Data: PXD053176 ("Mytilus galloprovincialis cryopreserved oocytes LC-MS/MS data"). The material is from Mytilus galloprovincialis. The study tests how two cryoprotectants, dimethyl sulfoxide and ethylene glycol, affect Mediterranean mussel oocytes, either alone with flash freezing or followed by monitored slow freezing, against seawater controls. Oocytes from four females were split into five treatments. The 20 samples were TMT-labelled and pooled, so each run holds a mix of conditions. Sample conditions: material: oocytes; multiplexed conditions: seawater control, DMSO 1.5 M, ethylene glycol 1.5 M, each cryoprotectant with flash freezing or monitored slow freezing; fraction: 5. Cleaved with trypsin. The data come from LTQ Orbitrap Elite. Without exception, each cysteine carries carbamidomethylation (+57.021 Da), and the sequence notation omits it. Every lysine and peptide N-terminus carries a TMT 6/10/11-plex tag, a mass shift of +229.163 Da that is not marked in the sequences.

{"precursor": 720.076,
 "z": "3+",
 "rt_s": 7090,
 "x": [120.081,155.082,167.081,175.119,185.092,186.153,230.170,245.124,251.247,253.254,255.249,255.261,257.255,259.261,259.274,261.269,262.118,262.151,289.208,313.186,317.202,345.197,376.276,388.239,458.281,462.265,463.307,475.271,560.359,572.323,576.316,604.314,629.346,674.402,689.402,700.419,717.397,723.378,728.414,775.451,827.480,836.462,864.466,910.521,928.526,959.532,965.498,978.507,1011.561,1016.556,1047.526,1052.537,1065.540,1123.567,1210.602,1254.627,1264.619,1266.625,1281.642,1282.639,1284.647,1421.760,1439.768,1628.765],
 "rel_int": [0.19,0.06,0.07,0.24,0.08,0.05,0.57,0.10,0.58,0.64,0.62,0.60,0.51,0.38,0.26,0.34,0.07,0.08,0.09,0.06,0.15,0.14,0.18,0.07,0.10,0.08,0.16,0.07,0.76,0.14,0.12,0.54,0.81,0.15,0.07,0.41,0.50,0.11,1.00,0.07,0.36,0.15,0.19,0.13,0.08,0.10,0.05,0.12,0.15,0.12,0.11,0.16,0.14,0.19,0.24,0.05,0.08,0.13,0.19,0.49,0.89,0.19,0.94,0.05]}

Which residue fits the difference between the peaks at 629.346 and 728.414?
A gap of 99.068 fits valine (V), residue mass 99.068.

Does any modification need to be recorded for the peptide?
Modifications to report: none.

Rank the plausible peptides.
  DINGVVTTIGPSTNPSK	99%

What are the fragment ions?
intact tag at 230.170; a1 at 317.202; b1 at 345.197; y1 at 376.276; b2 at 458.281; y2 at 463.307; y3 at 560.359; b3 at 572.323; b4 at 629.346; y4 at 674.402; a5 at 700.419; b5 at 728.414; y5 at 775.451; b6 at 827.480; b7-H2O at 910.521; b7 at 928.526; y7 at 959.532; b8-H2O at 1011.561; y8 at 1016.556
Further peaks fit a co-eluting peptide: SASEIFNSISR, 2+, precursor 720.39. Ions: y1 at 175.119; y2 at 262.151; b2 at 388.239; y4 at 462.265; b3 at 475.271; b4 at 604.314; b5 at 717.397; y6 at 723.378; y7 at 836.462; b6 at 864.466; y8 at 965.498; b7 at 978.507; y9 at 1052.537; b8 at 1065.540; y10 at 1123.567